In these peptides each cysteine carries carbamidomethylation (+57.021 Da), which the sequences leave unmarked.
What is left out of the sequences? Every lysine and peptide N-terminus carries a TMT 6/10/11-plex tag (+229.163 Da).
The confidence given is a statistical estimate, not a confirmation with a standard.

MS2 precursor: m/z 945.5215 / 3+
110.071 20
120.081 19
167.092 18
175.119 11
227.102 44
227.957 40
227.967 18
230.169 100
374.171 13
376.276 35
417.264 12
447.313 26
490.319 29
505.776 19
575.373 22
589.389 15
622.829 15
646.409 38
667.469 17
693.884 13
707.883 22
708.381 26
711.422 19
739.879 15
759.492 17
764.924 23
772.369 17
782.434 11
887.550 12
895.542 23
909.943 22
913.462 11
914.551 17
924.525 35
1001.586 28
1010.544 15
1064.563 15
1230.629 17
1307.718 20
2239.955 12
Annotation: 376.28: y1, 447.31: y2, 575.37: y3, 646.41: y4, 759.49: y5, 887.55: y6, 1001.59: y7, 739.88: b9^2, 772.37: b5-CH4SO, 417.26: a2, 230.17: whole tag
Ranked matches:
1. TNM(+15.99)EDDKVALLENQLAQAK - probable
Chemical formula: C113[13C]12H211N28[15N]3O40S | Share of listed intensity explained: 36% | Bond coverage: 8 of 18 | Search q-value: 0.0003 | Order taken from the database: T1-A9, L10-E12

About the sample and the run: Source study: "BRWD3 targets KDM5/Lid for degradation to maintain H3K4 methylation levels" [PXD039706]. The sample is from Drosophila melanogaster. Sample conditions: material: embryos; time: 18-24 h after egg laying; extract: anti-HA immunoprecipitation; mixed conditions: BRWD3-HA IP and Oregon-R control IP, 3 replicates each. Enzyme used for proteolysis: trypsin. Fragment spectra were generated by HCD and measured on Orbitrap Fusion.